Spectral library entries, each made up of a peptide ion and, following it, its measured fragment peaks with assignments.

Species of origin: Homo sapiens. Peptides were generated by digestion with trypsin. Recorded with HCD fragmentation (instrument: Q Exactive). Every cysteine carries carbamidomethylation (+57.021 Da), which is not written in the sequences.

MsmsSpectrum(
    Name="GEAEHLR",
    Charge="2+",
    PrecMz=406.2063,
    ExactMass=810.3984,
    mz=[102.055,110.072,124.039,129.102,130.086,136.076,141.066,147.113,159.077,169.061,173.092,175.119,187.072,195.088,213.134,226.081,235.145,268.650,283.104,288.202,303.176,313.173,338.144,368.691,416.263,425.263,545.307,554.304,625.343],
    intensity=[36,46,11,29,13,60,59,28,100,10,15,78,72,13,13,8,10,11,8,30,15,26,11,27,12,79,21,42,88],
    annotation=["Imm-E","Imm-H","","","","","","","a2","b2-H2O","","y1","b2","","","","","y4-H2O++","","y2","","y5++","internal-AEH","y6-H2O++","","y3","","y4","y5"]
)
Match confidence: 0.99

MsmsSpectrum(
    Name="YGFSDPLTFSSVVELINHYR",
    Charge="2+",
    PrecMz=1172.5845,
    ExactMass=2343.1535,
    mz=[120.081,136.075,175.118,183.149,205.098,211.144,221.091,292.128,294.181,312.191,332.123,338.182,350.133,368.160,405.135,407.155,409.208,441.249,455.192,475.238,552.209,570.217,572.263,589.281,702.363,780.353,815.445,863.391,878.964,881.399,887.984,944.492,1043.562,1142.615,1229.660,1316.696,1463.766,1564.804,1774.958,1775.918],
    intensity=[84,29,20,34,9,26,23,6,30,33,9,8,10,9,7,9,8,8,6,21,26,39,8,51,26,25,42,8,9,7,34,55,91,29,51,100,70,49,47,31],
    annotation=["Imm-F","Imm-Y","y1","internal-PL-CO","internal-GF","internal-PL","b2","internal-GFS","internal-PLT-H2O","internal-PLT","internal-FSD-H2O","y2","internal-FSD","b3","","internal-GFSD","","","b4","y3","b5-H2O","b5","y4-NH3","y4","y5","b7","y6","b8-H2O","y15-H2O++","b8","y15++","y7","y8","y9","y10","y11","y12","y13","y15",""]
)
Match confidence: 0.99